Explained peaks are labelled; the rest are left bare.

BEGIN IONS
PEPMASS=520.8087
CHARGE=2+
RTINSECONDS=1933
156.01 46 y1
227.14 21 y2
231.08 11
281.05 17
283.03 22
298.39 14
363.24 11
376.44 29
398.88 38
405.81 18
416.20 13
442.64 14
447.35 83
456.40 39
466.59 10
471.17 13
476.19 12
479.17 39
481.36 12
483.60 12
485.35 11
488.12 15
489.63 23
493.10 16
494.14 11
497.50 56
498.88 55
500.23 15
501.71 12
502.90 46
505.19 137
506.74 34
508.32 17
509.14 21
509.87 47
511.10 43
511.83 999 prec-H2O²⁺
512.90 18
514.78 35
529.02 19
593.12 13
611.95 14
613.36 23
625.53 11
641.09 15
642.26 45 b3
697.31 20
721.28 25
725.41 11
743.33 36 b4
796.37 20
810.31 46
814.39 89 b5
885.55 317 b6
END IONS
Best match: [TMT6plex]-WILTAAH (prob. 85%); or [TMT6plex]-WLLTAAH (prob. 5%); or [TMT6plex]-WLITAAH (prob. 5%)
I/L variants: identical fragment masses.
Mods: a TMT 6/10/11-plex tag on the N-terminus
Chemical formula: C47[13C]4H78N11[15N]O11
Intensity explained: 56%
Backbone bonds with an ion: 4 of 6
Measured neutral mass: 1039.603 Da
Cleavage: one end was not made by the enzyme
Residues whose order the peaks leave open: W1-L3

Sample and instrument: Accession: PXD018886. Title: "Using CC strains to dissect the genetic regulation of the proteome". Derived from Mus musculus. Liver proteomes from male and female mice of 58 Collaborative Cross inbred strains were profiled to study genetic and sex regulation of protein abundance and map protein QTLs. Samples were multiplexed in twelve TMT11plex sets with a pooled reference channel, each fractionated before LC-MS/MS. Recorded for this sample: material: liver; strain: Collaborative Cross inbred strains (mixed); mixed: 10 Collaborative Cross mice of both sexes plus pooled reference channel. The digesting enzyme was trypsin. Spectra were acquired by CID fragmentation; the instrument was Orbitrap Fusion Lumos. MS2 resolution: low (0.5 m/z tolerance).